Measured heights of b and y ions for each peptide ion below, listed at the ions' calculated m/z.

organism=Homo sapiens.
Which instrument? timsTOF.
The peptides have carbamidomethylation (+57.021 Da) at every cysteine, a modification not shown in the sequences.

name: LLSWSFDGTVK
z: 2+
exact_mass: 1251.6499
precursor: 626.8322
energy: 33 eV
m=753.378 i=100 "y7"
m=519.277 i=71 "y5"
m=1026.489 i=70 "y9"
m=404.250 i=56 "y4"
m=314.207 i=48 "b3"
m=587.319 i=44 "b5"
m=227.175 i=37 "b2"
m=1007.483 i=36 "b9"
m=1139.573 i=33 "y10"
m=666.346 i=32 "y6"
m=939.457 i=25 "y8"

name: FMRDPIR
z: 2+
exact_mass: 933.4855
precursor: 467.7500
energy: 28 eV
m=550.244 i=100 "b4"
m=385.256 i=86 "y3"
m=760.381 i=16 "b6"
m=500.283 i=11 "y4"
m=279.116 i=7 "b2"
m=288.203 i=6 "y2"
m=435.217 i=6 "b3"
m=647.297 i=5 "b5"
m=656.384 i=5 "y5"

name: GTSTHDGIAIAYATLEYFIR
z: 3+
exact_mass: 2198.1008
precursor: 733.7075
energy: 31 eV
m=800.940 i=100 "y14(2+)"
m=715.888 i=49 "y12(2+)"
m=941.509 i=44 "y7"
m=506.777 i=41 "y8(2+)"
m=801.394 i=35 "b16(2+)"
m=598.335 i=35 "y4"
m=953.469 i=30 "b10"
m=727.377 i=26 "y5"
m=385.177 i=22 "b8(2+)"
m=977.507 i=22 "y17(2+)"
m=1187.569 i=19 "b12"
m=1012.546 i=15 "y8"
m=1024.506 i=15 "b11"
m=840.385 i=12 "b9"

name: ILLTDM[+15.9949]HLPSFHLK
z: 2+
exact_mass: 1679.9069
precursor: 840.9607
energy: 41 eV
m=840.428 i=100 "b7"
m=340.259 i=69 "b3"
m=227.175 i=49 "b2"
m=1341.662 i=44 "y11"
m=441.307 i=38 "b4"
m=1240.614 i=38 "y10"

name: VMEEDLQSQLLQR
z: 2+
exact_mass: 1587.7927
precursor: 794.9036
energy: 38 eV
m=489.201 i=100 "b4"
m=604.228 i=98 "b5"
m=529.346 i=96 "y4"
m=360.159 i=71 "b3"
m=744.436 i=70 "y6"
m=231.116 i=69 "b2"
m=657.404 i=67 "y5"
m=303.178 i=66 "y2"
m=845.371 i=62 "b7"
m=1100.606 i=53 "y9"
m=1229.648 i=49 "y10"
m=932.403 i=47 "b8"
m=985.579 i=44 "y8"
m=717.312 i=42 "b6"
m=1173.546 i=41 "b10"
m=416.262 i=32 "y3"
m=1358.691 i=31 "y11"
m=1286.630 i=30 "b11"
m=872.495 i=19 "y7"

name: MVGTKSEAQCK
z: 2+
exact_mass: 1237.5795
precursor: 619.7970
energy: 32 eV
m=1008.478 i=100 "y9"
m=733.355 i=96 "b7"
m=1107.546 i=61 "y10"
m=506.239 i=49 "y4"
m=604.312 i=42 "b6"
m=635.282 i=35 "y5"
m=850.409 i=30 "y7"
m=231.116 i=29 "b2"
m=804.392 i=20 "b8"